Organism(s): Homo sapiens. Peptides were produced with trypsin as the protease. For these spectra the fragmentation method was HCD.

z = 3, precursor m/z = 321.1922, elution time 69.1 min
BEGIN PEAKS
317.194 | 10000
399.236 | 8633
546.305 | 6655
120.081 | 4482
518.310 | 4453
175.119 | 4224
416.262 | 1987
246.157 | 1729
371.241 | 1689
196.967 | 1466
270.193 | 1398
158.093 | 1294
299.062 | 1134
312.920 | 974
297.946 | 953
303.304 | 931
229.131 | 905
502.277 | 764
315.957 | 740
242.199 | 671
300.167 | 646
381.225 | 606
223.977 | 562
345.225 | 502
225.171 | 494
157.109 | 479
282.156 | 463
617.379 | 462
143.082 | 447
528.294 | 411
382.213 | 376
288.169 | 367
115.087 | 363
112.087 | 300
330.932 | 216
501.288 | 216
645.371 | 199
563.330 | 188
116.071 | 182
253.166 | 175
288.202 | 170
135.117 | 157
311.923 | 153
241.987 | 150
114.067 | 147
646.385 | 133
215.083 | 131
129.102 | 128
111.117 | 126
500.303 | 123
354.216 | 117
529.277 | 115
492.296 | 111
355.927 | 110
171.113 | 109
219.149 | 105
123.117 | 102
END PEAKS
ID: RLEFVAAR
Assignment confidence: 0.99
Calculated monoisotopic mass: 960.5505 Da | Precursor mass error: +4.4 ppm | Cleavages seen: 6 of 7 | Protein match: Poliovirus receptor (PVR, P15151) | Organism: Homo sapiens | Measured neutral mass: 960.555 Da
Assignments:
m/z 112.087: immonium R-NH3
m/z 115.087: int(AA-CO)
m/z 120.081: immonium F
m/z 143.082: int(AA)
m/z 157.109: y1-H2O
m/z 158.093: y1-NH3
m/z 171.113: int(VA)
m/z 175.119: y1
m/z 229.131: y2-NH3
m/z 242.199: a2
m/z 246.157: y2
m/z 253.166: b2-NH3
m/z 270.193: b2
m/z 300.167: y3-NH3
m/z 317.194: y3
m/z 371.241: a3
m/z 381.225: b3-H2O
m/z 382.213: b3-NH3
m/z 399.236: b3
m/z 416.262: y4
m/z 518.310: a4
m/z 528.294: b4-H2O
m/z 529.277: b4-NH3
m/z 546.305: b4
m/z 563.330: y5
m/z 617.379: a5
m/z 645.371: b5